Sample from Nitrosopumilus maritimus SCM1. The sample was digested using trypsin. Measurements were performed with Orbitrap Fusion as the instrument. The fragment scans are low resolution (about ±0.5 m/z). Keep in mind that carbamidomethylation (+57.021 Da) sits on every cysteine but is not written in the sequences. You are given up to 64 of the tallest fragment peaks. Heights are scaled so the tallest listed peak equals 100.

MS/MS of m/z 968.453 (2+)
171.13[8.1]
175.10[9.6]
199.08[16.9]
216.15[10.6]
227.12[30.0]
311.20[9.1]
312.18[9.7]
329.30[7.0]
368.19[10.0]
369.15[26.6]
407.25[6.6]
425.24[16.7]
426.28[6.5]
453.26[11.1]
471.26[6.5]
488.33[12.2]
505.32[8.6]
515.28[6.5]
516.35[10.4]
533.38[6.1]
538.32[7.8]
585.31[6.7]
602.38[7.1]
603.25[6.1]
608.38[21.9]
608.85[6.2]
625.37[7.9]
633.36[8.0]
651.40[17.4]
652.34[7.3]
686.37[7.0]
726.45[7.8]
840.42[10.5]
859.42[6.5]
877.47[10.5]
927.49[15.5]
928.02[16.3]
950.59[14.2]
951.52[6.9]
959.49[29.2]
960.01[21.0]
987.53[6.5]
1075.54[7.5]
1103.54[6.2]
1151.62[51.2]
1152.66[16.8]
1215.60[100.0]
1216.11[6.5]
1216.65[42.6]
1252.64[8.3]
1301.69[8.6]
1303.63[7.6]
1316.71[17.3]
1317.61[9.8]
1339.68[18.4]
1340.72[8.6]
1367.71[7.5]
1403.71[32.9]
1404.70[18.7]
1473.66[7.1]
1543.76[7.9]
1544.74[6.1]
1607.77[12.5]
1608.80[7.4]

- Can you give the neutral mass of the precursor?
  The neutral mass is 1934.891 Da, from (m/z − 1.00728) × 2.

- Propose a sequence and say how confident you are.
  QSLGFSTPMM(ox)NTSTYVR
Estimated confidence: very likely
Runners-up: QSLGFSTPM(ox)MNTSTYVR [long shot]
These differ only in where the modification sits.

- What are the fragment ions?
  175.10	y1
199.08	b2-NH3
216.15	b2
311.20	b3-H2O
312.18	b3-NH3
329.30	b3
368.19	b4-H2O
369.15	b4-NH3
505.32	a5
515.28	b5-H2O
516.35	b5-NH3
533.38	b5
538.32	y4
602.38	b6-H2O
608.38	y5-NH3 or y10²⁺
625.37	y5
726.45	y6
840.42	y7
959.49	parent-H2O²⁺
987.53	y8
1215.60	y10
1316.71	y11
1317.61	y11+i
1403.71	y12
1404.70	y12+i
1607.77	y14
1608.80	y14+i

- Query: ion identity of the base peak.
  m/z 1215.60 represents y10, namely the last 10 residues (PMMNTSTYVR), charge 1+.